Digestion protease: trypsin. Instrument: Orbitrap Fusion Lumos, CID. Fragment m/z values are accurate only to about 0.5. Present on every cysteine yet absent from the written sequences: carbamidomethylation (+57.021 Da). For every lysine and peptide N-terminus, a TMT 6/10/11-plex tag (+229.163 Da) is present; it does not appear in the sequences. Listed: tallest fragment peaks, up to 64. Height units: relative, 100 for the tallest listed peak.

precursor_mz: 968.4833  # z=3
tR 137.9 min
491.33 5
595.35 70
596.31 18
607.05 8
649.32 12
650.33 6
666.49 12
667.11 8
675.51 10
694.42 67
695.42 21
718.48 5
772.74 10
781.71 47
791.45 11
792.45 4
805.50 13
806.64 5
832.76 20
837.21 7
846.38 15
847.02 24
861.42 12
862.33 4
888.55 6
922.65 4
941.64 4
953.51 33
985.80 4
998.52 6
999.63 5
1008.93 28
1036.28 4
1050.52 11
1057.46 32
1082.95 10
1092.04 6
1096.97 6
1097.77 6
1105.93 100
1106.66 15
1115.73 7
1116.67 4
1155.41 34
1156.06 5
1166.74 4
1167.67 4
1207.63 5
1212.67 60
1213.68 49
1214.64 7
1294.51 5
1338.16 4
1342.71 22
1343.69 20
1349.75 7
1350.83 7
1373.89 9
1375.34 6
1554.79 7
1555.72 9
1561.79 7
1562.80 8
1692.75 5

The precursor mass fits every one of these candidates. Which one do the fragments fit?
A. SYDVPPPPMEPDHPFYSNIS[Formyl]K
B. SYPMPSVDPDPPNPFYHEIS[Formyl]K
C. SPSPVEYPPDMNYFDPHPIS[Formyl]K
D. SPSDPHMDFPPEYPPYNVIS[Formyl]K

A, which is SYDVPPPPMEPDHPFYSNIS[Formyl]K.

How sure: 85%
Assignments: 491.33: y2+, 718.48: y4+, 805.50: y5+, 1115.73: y7+, 1212.67: y8+, 607.05: y8++, 1349.75: y9+, 675.51: y9++, 1561.79: y11+, 781.71: y11++, 1008.93: y15++, 1057.46: y16++, 1105.93: y17++, 1155.41: y18++, 595.35: b3+, 694.42: b4+, 791.45: b5+, 888.55: b6+, 1342.71: b10+, 1554.79: b12+, 666.49: a4+ or y9-H2O++, 846.38: b13++ or y12++, 596.31: b3+ isotope, 695.42: b4+ isotope, 792.45: b5+ isotope, 806.64: y5+ isotope, 1116.67: y7+ isotope, 1343.69: b10+ isotope, 1555.72: b12+ isotope, 1562.80: y11+ isotope